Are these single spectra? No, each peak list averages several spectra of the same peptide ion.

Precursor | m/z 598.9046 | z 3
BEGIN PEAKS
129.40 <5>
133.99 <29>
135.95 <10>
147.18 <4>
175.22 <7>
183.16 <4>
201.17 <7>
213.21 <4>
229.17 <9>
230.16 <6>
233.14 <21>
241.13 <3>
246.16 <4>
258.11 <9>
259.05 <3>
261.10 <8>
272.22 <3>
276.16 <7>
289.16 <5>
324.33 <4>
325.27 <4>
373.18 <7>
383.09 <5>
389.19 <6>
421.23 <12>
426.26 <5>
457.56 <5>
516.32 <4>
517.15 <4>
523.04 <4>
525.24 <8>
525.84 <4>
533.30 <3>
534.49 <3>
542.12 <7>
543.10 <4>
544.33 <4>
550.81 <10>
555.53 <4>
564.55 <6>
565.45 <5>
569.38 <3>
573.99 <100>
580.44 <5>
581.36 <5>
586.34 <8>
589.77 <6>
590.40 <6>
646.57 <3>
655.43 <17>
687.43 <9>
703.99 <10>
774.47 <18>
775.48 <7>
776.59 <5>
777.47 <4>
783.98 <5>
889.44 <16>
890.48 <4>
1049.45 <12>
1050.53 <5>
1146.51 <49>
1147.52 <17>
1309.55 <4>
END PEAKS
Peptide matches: {"IDC[Carbamidomethyl]PYPC[Carbamidomethyl]DSTC[Carbamidomethyl]HNR": "99%"}
Calculated monoisotopic mass: 1793.6920 Da
Share of listed intensity explained: 57%
Bond coverage: 12 of 13
Order taken from the database: I1-D2
Fragment assignments: y9²⁺ at 573.99; y9 at 1146.51; y6 at 774.47; y10²⁺ at 655.43; y9 iso1 at 1147.52; y7 at 889.44; y8 at 1049.45; y11²⁺ at 703.99; b2 at 229.17; y5 at 687.43; y8²⁺ at 525.24; y4 at 586.34; a2 at 201.17; y6 iso1 at 775.48; y1 at 175.22; b3 at 389.19; y12²⁺ at 783.98; y3 at 426.26; y2 at 289.16; y8 iso1 at 1050.53; y7 iso1 at 890.48; y10 at 1309.55; y2-NH3 at 272.22; y4-NH3 at 569.38

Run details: The sample comes from Zea mays. Note that fragmentation was by HCD. Fragments were measured at unit resolution, so match them within 0.5 m/z.